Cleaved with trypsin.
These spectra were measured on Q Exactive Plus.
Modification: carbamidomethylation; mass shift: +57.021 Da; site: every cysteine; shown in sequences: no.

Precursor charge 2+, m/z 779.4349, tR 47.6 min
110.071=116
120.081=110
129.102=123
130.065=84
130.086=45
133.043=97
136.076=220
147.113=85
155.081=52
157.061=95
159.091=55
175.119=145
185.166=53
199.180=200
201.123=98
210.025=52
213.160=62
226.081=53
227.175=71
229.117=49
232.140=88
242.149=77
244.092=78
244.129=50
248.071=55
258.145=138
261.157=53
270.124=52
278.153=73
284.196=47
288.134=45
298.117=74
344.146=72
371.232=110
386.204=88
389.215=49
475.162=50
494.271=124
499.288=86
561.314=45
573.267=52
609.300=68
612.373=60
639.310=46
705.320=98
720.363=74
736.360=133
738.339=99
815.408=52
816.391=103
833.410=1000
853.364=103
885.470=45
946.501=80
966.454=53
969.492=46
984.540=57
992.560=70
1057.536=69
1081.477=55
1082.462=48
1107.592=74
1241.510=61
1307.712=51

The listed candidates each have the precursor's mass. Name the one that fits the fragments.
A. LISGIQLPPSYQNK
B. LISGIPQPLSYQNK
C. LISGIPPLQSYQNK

LISGIQLPPSYQNK, option A. The number of matched b and y ions is 10 for A, 6 for B and 6 for C.

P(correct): 99%
Fragment assignments:
y1-H2O 129.102
y1-NH3 130.086
imm(Y) 136.076
y1 147.113
a2 199.180
int IS 201.123
b2 227.175
int IQ 242.149
y2-NH3 244.129
int ISG 258.145
y2 261.157
b4 371.232
int SGIQ 386.204
y3 389.215
int PPSYQ 573.267
b6 612.373
y5 639.310
y6 736.360
y7-H2O 815.408
y7-NH3 816.391
y7 833.410
y8 946.501
y9-NH3 1057.536